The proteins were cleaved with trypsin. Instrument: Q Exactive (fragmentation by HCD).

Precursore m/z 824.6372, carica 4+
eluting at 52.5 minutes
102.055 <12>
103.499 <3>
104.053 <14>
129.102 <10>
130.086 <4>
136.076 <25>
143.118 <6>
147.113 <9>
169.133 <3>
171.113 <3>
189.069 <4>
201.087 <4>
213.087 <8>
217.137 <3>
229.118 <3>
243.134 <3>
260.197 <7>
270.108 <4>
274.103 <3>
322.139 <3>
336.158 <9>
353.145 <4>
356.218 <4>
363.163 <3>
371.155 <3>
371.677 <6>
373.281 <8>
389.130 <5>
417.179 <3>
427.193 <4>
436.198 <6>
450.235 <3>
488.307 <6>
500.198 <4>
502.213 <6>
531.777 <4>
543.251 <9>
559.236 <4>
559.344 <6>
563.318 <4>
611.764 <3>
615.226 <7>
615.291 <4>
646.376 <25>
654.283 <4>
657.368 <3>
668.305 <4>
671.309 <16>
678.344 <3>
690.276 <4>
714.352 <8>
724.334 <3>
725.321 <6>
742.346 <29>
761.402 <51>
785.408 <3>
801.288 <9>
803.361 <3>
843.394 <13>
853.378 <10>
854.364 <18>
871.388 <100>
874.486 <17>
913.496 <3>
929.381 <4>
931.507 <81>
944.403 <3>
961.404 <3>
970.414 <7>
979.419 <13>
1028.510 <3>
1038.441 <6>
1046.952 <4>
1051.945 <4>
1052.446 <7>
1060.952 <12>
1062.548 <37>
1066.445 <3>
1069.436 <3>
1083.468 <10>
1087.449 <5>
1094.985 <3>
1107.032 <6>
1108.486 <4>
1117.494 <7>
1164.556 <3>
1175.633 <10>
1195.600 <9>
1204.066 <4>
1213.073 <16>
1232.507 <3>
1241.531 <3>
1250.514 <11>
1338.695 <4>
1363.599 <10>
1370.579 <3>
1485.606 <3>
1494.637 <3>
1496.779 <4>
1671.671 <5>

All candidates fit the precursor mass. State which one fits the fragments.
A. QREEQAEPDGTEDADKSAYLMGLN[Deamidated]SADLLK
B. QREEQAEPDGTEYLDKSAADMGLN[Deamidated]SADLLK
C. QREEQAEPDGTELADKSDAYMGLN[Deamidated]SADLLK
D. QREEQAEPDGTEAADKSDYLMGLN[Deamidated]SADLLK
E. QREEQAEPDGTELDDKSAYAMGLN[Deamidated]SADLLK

Select A (QREEQAEPDGTEDADKSAYLMGLN[Deamidated]SADLLK). Match counts for b and y ions: 31 for A, 25 for B, 25 for C, 29 for D and 25 for E.

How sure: 99%
What each peak is: 147.113 y1, 260.197 y2, 373.281 y3, 488.307 y4, 559.344 y5, 646.376 y6, 761.402 y7, 874.486 y8, 931.507 y9, 1062.548 y10, 531.777 y10++, 1175.633 y11, 1338.695 y12, 1107.032 y21++, 1164.556 y22++, 1213.073 y23++, 543.251 b4, 671.309 b5, 336.158 b5++, 742.346 b6, 371.677 b6++, 871.388 b7, 436.198 b7++, 1083.468 b9, 1241.531 b11, 1370.579 b12, 1485.606 b13, 1671.671 b15, 979.419 b18++, 1060.952 b19++, 1117.494 b20++, 129.102 y1-H2O, 130.086 y1-NH3, 913.496 y9-H2O, 1204.066 y23-H2O++, 654.283 b5-NH3, 724.334 b6-H2O, 725.321 b6-NH3, 363.163 b6-NH3++, 853.378 b7-H2O, 854.364 b7-NH3, 427.193 b7-H2O++, 1066.445 b9-NH3, 970.414 b18-H2O++, 1051.945 b19-H2O++, 1052.446 b19-NH3++, 1108.486 b20-H2O++, 714.352 a6, 843.394 a7, 143.118 int. GL-CO, 171.113 int. GL, 189.069 int. MG, 201.087 int. AE, 213.087 int. PD, 229.118 int. LN[Deamidated], 270.108 int. PDG, 274.103 int. DGT, 322.139 int. SAY, 371.155 int. PDGT, 389.130 int. N[Deamidated]SAD, 417.179 int. MGLN[Deamidated], 450.235 int. KSAY, 500.198 int. PDGTE, 615.226 int. PDGTED, 102.055 immonium E, 104.053 immonium M, 136.076 immonium Y